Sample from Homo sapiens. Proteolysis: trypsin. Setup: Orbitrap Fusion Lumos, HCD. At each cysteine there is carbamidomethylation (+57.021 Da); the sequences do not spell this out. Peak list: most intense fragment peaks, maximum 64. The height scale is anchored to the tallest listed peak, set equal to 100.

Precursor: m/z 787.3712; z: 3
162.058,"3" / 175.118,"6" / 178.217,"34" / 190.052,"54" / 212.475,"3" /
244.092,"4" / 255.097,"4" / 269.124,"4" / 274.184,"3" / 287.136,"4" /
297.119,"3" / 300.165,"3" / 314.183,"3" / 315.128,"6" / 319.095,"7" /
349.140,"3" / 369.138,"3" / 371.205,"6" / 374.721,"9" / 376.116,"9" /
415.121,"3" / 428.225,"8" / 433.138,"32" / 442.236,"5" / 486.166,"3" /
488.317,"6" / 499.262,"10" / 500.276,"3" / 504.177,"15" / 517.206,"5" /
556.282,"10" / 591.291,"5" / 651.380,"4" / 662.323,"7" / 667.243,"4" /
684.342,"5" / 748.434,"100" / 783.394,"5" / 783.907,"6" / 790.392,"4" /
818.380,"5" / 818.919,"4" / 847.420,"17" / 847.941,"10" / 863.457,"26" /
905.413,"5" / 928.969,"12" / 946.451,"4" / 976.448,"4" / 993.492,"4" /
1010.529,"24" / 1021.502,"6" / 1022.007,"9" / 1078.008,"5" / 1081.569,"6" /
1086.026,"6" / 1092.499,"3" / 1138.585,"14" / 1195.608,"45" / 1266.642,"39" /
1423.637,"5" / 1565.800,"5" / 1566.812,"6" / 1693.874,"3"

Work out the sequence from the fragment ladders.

A precursor at m/z 787.3712 with charge 3+ means a neutral mass of 2359.092 Da.

y fragments, read from the C-terminus, starting with one water and one proton (19.018):
y1 175.118: +156.100 = R
y2 274.184: +99.066 = V
y4 488.317: +214.133 = possibly L/I + T (order not shown)
y5 651.380: +163.063 = Y
y6 748.434: +97.054 = P
y7 863.457: +115.023 = D
y8 1010.529: +147.072 = F
y9 1081.569: +71.040 = A
y10 1138.585: +57.016 = G
y11 1195.608: +57.023 = G
y12 1266.642: +71.034 = A
y14 1565.800: +299.158 = possibly L/I + W (order not shown)
y? 1693.874: +128.074 = possibly Q, or A + G (order not shown)
MH+ exceeds the last y ion by 666.23, corresponding to a gap that this step does not resolve

For the b series, read from the N-terminus and start from a proton (1.007):
b1 190.052: +189.045 = M(+15.99) with the terminal +42.01
b2 319.095: +129.043 = E
b3 376.116: +57.021 = G
b4 433.138: +57.022 = G
b5 504.177: +71.039 = A
b6 667.243: +163.066 = Y

So far the sequence reads [Acetyl]-M[Oxidation]EGGAY(128.074 Da)(299.158 Da)AGGAFDPY(214.133 Da)VR, with masses in place of the unread parts.

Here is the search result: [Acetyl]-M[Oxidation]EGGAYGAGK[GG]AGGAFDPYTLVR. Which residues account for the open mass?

GA accounts for the 128.074 gap (calc. 128.059).
GK[GG] accounts for the 299.158 gap (calc. 299.159).
TL accounts for the 214.133 gap (calc. 214.132).
The peptide's calculated mass is 2359.090 Da.

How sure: firm, 99%
Annotated peaks: 748.434 y6+; 190.052 b1+; 1195.608 y11+; 1266.642 y12+; 433.138 b4+; 863.457 y7+; 1010.529 y8+; 504.177 b5+; 1138.585 y10+; 928.969 y17++; 376.116 b3+; 374.721 y6++; 1022.007 y20++ iso1; 428.225 GAGK[GG] internal; 319.095 b2+; 1081.569 y9+; 1021.502 y20++; 175.118 y1+; 315.128 EGGA internal; 1086.026 y21++; 371.205 AGK[GG] internal; 1566.812 y14+ iso1; 488.317 y4+; 783.394 y14++; 1565.800 y14+; 442.236 AGK[GG]A internal; 667.243 b6+; 993.492 y8-NH3+; 255.097 b2-CH4SO+; 651.380 y5+; 818.919 y15++; 244.092 EGG internal; 1693.874 y16+; 300.165 GK[GG] internal; 274.184 y2+; 369.138 b4-CH4SO+; 314.183 K[GG]A internal; 415.121 b4-H2O+; 162.058 a1+; 486.166 b5-H2O+